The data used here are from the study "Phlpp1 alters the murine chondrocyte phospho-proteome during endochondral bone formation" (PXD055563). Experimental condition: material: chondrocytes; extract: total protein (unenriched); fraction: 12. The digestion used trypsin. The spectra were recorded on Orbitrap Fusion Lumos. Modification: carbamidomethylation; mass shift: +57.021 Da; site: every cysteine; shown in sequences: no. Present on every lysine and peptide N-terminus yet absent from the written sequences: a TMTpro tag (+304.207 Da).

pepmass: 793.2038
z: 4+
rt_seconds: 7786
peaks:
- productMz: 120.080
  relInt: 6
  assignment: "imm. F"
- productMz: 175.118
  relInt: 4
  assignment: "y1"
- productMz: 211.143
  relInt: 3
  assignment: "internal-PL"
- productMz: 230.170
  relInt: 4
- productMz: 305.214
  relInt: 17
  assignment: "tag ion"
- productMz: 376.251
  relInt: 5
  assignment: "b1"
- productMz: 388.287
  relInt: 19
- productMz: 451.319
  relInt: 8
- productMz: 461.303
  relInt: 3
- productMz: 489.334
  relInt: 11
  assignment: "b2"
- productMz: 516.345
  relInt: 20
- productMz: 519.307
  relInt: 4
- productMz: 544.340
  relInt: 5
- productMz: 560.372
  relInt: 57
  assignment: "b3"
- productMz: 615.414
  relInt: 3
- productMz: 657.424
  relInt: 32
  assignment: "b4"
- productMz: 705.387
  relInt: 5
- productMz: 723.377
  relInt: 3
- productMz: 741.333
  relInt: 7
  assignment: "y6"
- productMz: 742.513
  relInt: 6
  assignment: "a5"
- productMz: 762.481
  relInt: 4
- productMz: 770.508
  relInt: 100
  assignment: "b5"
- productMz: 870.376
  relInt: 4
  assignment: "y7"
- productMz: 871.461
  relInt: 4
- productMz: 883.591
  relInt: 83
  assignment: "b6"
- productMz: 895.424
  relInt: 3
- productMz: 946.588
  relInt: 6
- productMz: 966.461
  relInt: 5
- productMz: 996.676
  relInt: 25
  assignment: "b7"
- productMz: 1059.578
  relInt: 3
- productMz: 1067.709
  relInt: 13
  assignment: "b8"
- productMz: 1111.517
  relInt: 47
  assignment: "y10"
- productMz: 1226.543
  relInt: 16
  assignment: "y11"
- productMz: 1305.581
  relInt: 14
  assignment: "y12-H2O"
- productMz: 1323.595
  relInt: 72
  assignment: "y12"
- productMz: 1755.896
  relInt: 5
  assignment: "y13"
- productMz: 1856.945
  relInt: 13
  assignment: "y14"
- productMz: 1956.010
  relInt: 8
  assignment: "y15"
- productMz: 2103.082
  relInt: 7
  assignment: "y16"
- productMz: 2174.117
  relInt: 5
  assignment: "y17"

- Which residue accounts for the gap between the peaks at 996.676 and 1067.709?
  The residue mass of alanine (A) is 71.037, which matches the gap of 71.033.

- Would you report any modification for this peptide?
  Yes. To report: deamidation on N14.

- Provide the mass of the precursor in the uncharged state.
  By the relation M = (m/z − 1.00728) × 4, M is 3168.786 Da.

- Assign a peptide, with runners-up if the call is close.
  1. ALAPLLLAFVTKPN[+0.9840]GALETCSFAR (0.99)

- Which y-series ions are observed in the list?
  y1, y6, y7, y10, y11, y12, y13, y14, y15, y16 and y17.

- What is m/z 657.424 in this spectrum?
  mz=657.424; ion=b4; description=the first 4 residues (ALAP), charge 1+

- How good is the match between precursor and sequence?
  The m/z calculates to 793.2039, so the error is -0.2 ppm.